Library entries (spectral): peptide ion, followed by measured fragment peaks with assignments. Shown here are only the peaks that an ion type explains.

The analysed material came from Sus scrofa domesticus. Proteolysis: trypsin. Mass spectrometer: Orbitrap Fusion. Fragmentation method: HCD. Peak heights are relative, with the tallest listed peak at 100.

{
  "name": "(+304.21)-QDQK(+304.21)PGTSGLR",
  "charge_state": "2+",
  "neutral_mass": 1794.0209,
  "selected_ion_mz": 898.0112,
  "x": [175.119, 345.226, 433.266, 548.292, 670.346, 676.355, 687.379, 889.007, 1119.692, 1247.721, 1362.749, 1490.816],
  "y": [37, 13, 56, 67, 17, 23, 100, 19, 13, 46, 23, 87],
  "label": ["y1", "y3", "b1", "b2", "y7-17", "b3", "y7", "p-18^2", "y8", "y9", "y10", "b9-17"]
}
Match confidence: 0.99

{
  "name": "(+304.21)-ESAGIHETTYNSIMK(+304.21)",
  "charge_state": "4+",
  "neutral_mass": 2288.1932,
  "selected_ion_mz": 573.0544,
  "x": [136.076, 267.110, 434.251, 450.247, 451.314, 514.768, 521.283, 556.287, 565.291, 582.355, 592.322, 606.811, 615.816, 649.343, 688.342, 734.433, 754.369, 762.427, 788.880, 789.380, 899.486],
  "y": [42, 9, 20, 50, 88, 57, 7, 31, 36, 100, 8, 61, 23, 36, 11, 14, 16, 57, 10, 10, 13],
  "label": ["Y immonium", "internal HE", "b1", "b6^2", "y1", "b7^2", "b2", "b8-18^2", "b8^2", "y2", "b3", "b9-18^2", "b9^2", "b4", "b10-18^2", "a5", "b11^2", "b5", "b12-18^2", "b12-18^2 13C", "b6"]
}
Match confidence: 0.99

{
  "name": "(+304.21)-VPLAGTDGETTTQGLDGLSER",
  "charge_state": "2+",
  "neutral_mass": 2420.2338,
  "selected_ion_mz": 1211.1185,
  "x": [175.119, 376.281, 391.194, 404.275, 555.275, 561.299, 614.412, 685.446, 846.429, 1075.528, 1463.687, 1578.709],
  "y": [16, 36, 7, 100, 7, 74, 9, 9, 10, 7, 26, 7],
  "label": ["y1", "a1", "y3", "b1", "internal PLAGTD", "y5", "b3", "b4", "y8", "y10", "y14", "y15"]
}
Match confidence: 0.99